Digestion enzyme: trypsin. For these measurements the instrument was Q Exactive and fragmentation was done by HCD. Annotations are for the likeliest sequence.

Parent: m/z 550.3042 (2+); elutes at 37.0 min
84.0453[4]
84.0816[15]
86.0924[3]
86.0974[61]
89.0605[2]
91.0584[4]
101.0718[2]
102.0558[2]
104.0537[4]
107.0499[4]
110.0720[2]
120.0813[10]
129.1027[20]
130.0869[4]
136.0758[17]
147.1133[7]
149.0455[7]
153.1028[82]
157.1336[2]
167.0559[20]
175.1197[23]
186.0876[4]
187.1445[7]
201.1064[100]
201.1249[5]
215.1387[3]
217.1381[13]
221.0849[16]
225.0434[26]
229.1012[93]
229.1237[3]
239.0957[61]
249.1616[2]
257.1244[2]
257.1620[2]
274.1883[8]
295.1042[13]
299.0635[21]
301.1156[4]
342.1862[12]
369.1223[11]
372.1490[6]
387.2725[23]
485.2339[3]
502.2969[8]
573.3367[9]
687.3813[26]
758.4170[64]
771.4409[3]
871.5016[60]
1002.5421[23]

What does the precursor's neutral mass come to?
Neutral mass = 2 × (m/z − 1.00728) = 1098.594 Da.

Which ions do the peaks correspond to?
175.1197: y1
274.1883: y2
387.2725: y3
502.2969: y4
573.3367: y5
687.3813: y6
758.4170: y7
871.5016: y8
1002.5421: y9
229.1012: b2
342.1862: b3
257.1620: y2-NH3
201.1064: a2
186.0876: internal AN
257.1244: internal ANA
301.1156: internal NAD
86.0974: imm. L/I
104.0537: imm. M

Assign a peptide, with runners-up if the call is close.
#1 PMIANADIVR (confidence 99%)

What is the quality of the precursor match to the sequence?
Since the calculated m/z is 550.3001, the error works out to +7.5 ppm.

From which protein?
Large ribosomal subunit protein uL4 (rpl4, Q54Z69), residues 281 to 290.

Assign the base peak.
Assignment for m/z 201.1064: a2, i.e. the first 2 residues (PM), charge 1+, minus CO.